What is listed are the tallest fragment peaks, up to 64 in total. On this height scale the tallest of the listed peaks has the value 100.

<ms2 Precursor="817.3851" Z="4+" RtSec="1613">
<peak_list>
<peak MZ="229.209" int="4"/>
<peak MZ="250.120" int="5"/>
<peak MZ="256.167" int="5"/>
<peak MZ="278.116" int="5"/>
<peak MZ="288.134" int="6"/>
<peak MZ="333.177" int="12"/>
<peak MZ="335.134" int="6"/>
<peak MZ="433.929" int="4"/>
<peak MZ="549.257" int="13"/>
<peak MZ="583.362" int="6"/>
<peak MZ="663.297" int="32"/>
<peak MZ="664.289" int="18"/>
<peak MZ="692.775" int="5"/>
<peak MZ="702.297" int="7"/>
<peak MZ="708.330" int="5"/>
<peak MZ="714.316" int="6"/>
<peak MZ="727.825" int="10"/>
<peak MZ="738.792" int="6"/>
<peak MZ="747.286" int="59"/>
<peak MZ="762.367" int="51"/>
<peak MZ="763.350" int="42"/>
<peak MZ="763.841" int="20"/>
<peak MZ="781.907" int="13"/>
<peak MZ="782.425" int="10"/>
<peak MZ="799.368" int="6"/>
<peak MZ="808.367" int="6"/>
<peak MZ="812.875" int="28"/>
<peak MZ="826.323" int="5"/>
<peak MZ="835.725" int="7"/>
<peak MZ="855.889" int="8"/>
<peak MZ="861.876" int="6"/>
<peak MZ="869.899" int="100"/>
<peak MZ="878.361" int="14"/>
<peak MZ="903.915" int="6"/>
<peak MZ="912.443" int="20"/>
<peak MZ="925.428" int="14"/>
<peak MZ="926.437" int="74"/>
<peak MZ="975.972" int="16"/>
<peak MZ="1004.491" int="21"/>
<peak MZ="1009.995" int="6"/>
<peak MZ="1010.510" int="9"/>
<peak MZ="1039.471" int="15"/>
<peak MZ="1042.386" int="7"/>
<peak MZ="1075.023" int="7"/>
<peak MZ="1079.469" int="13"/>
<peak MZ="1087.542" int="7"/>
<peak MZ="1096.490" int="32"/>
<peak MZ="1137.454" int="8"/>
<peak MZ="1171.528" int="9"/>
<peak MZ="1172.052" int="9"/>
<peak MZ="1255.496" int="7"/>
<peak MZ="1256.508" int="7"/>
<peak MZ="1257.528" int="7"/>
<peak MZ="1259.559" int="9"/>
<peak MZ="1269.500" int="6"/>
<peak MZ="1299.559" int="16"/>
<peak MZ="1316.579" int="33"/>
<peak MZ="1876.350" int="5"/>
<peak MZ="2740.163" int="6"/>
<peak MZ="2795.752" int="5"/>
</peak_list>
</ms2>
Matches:
* KVQNLC(+57.02)GDDTADHAVNIVGYGNYVNSEGEK	very high
Mods: carbamidomethylation on C6; Share of listed intensity explained: 62%; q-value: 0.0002; Order taken from the database: K1-L5, C6-H13, S26-E27, G28-K30
What each peak is: 250.120 [NY-CO internal], 278.116 [NY internal], 333.177 [y3], 335.134 [YGN internal], 549.257 [y5], 583.362 [b5], 663.297 [y6], 708.330 [y13 2+], 727.825 [b13 2+], 762.367 [y7], 763.350 [b14 2+], 812.875 [b15 2+], 835.725 [b23 3+], 869.899 [b16 2+], 925.428 [y8], 926.437 [b17 2+], 975.972 [b18 2+], 1004.491 [b19 2+], 1039.471 [y9], 1079.469 [y10-NH3], 1096.490 [y10], 1259.559 [y11], 1299.559 [b12-H2O], 1316.579 [y12]

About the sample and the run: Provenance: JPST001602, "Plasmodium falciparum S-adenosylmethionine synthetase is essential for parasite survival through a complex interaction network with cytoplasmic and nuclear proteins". Experimental condition: organism: Plasmodium falciparum; strain: NF54; extract: streptavidin pull-down of biotinylated proteins; method: nanoLC-MS/MS Orbitrap Exploris 480 DDA positive mode. The enzyme used for digestion was trypsin. Which fragmentation method? HCD.